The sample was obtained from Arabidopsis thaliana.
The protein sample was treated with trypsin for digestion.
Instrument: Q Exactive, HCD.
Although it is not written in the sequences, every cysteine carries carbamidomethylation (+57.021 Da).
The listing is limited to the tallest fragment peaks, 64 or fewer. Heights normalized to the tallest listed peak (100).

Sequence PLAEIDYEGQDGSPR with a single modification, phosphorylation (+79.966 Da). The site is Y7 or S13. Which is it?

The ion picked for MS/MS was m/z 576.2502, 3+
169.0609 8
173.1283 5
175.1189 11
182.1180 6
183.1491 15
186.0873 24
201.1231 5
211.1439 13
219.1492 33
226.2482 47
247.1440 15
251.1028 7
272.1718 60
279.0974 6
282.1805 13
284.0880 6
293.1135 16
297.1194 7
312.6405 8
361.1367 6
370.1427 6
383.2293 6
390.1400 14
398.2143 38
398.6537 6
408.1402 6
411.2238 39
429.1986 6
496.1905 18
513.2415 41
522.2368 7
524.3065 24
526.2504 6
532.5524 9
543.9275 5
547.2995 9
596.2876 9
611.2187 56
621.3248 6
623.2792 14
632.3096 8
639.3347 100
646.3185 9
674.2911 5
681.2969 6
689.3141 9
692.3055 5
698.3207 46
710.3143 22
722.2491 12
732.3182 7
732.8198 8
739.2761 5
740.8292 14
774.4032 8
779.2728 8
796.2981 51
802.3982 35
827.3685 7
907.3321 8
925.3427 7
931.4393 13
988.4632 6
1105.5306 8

Placement on S13 fits y5 at 611.2187, y7 at 796.2981 and b7 at 802.3982; placement on Y7 does not. Modified at S13: PLAEIDYEGQDGS[+79.9663]PR.

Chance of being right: 0.99
Fragment assignments:
- 175.1189: y1
- 183.1491: a2
- 186.0873: int(GQ)
- 211.1439: b2
- 251.1028: int(DY-CO)
- 272.1718: y2
- 279.0974: int(DY)
- 282.1805: b3
- 293.1135: int(YE)
- 361.1367: y6-H2O^2
- 370.1427: y6^2
- 383.2293: a4
- 390.1400: y7-NH3^2
- 398.2143: y4-H3PO4
- 398.6537: y7^2
- 408.1402: int(DYE)
- 411.2238: b4
- 429.1986: int(AEID)
- 496.1905: y4
- 513.2415: y5-H3PO4
- 524.3065: b5
- 611.2187: y5
- 621.3248: b6-H2O
- 639.3347: b6
- 674.2911: y12-H3PO4^2
- 698.3207: y7-H3PO4
- 722.2491: y6-NH3
- 739.2761: y6
- 774.4032: a7
- 779.2728: y7-NH3
- 796.2981: y7
- 802.3982: b7
- 827.3685: y8-H3PO4
- 907.3321: y8-H2O
- 925.3427: y8
- 931.4393: b8
- 988.4632: b9